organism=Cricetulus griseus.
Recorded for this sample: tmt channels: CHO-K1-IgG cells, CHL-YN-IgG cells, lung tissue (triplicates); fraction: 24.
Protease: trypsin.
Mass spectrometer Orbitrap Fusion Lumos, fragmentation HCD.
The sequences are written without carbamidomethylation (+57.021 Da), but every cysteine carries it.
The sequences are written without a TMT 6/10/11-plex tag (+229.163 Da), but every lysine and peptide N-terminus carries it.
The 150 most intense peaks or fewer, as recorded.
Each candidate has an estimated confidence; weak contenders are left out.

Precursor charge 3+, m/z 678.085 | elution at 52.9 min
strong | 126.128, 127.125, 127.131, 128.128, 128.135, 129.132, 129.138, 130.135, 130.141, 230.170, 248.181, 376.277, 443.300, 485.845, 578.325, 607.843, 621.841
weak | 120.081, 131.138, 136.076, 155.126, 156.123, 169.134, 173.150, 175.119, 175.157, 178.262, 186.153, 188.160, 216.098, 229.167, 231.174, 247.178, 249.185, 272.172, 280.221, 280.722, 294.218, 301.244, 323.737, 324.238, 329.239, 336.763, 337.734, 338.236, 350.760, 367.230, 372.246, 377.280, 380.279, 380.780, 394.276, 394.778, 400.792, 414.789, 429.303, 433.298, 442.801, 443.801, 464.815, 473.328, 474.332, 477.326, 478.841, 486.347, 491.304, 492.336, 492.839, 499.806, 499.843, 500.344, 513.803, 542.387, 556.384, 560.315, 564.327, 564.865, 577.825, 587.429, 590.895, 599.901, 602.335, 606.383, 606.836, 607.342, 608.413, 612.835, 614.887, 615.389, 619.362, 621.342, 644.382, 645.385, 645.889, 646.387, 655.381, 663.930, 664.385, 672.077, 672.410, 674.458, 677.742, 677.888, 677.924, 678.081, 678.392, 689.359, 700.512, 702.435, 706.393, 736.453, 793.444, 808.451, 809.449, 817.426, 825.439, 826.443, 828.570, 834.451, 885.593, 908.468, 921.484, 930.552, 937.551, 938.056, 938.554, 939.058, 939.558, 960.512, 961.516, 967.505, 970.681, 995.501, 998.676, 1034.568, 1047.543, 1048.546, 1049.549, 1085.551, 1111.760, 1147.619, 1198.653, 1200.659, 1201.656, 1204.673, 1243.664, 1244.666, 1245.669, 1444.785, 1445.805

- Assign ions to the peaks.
  * 376.28 = y1
* 491.30 = y2
* 619.36 = y3
* 706.39 = y4
* 834.45 = y5
* 921.48 = y6
* 1034.57 = y7
* 1204.67 = y9
* 587.43 = b1
* 294.22 = b1++
* 700.51 = b2
* 350.76 = b2++
* 828.57 = b3
* 414.79 = b3++
* 885.59 = b4
* 443.30 = b4++
* 998.68 = b5
* 499.84 = b5++
* 1111.76 = b6
* 556.38 = b6++
* 599.90 = b7++
* 663.93 = b8++
* 602.34 = y3-NH3
* 817.43 = y5-NH3
* 590.90 = b7-H2O++
* 970.68 = a5
* 672.08 = parent-H2O+++
* 672.41 = parent-NH3+++
* 678.08 = parent+++
* 230.17 = whole tag
* 126.13 = reporter ion
* 127.13 = reporter ion
* 127.13 = reporter ion
* 128.13 = reporter ion
* 128.14 = reporter ion
* 129.13 = reporter ion
* 129.14 = reporter ion
* 130.14 = reporter ion
* 130.14 = reporter ion
* 131.14 = reporter ion
* 231.17 = whole tag iso1
* 377.28 = y1 iso1
* 443.80 = b4++ iso1
* 500.34 = b5++ iso1

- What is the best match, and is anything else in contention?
  1. KLQGILSQSQDK | very strong